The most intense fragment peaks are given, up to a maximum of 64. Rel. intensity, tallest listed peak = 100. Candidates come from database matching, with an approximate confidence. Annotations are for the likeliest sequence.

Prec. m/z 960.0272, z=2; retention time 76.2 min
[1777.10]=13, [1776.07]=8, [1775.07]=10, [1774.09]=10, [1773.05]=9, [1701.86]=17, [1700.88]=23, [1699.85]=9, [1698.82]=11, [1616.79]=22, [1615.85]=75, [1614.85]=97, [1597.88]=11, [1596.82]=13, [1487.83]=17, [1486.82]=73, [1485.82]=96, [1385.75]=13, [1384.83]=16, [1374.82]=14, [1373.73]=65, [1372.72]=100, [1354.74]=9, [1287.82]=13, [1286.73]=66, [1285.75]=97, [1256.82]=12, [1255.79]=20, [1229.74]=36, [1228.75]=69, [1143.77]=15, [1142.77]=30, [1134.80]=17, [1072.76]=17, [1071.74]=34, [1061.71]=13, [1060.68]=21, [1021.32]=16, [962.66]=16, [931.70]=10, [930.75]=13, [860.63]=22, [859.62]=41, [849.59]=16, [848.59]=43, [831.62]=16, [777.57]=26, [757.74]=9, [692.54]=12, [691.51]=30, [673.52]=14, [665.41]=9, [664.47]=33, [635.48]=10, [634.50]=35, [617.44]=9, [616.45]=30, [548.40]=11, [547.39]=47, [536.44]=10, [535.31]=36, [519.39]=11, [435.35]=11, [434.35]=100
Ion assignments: {"b1": 434.35, "b1 13C": 435.35, "a2": 519.39, "y4": 535.31, "y4 13C": 536.44, "b2": 547.39, "b2 13C": 548.40, "b3-H2O": 616.45, "b3-H2O 13C": 617.44, "b3": 634.50, "b3 13C": 635.48, "y5": 664.47, "y5 13C": 665.41, "b4-H2O": 673.52, "b4": 691.51, "b4 13C": 692.54, "y6": 777.57, "a6": 831.62, "y7": 848.59, "y7 13C": 849.59, "b6": 859.62, "b6 13C": 860.63, "y9": 1060.68, "y9 13C": 1061.71, "b8": 1071.74, "b8 13C": 1072.76, "b9": 1142.77, "b9 13C": 1143.77, "y11": 1228.75, "y11 13C": 1229.74, "b10": 1255.79, "b10 13C": 1256.82, "y12": 1285.75, "y12 13C": 1286.73, "y13": 1372.72, "y13 13C": 1373.73, "b11": 1384.83, "b11 13C": 1385.75, "y14": 1485.82, "y14 13C": 1486.82}
ID: [+304.2054]-ELSGPAVLAIELC[+57.0215]SR - very strong, 99%
Elemental formula: C76[13C]7H143N22[15N]O26S | Calculated monoisotopic mass: 1918.0501 Da | Error: -5.3 ppm | Intensity explained: 75% | From protein: DNA polymerase delta catalytic subunit (Pold1, O54747) | Position in protein: 177-191 | Neutral mass: 1918.040 Da

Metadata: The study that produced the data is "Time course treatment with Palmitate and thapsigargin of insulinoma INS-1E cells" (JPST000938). Sample species: Rattus rattus. Conditions of this sample: material: INS-1E insulinoma cells; strain: INS-1E. Proteins were cut into peptides with trypsin. Which instrument and fragmentation? LTQ Orbitrap Velos and CID. Fragment masses are of low resolution, good to about 0.5 m/z.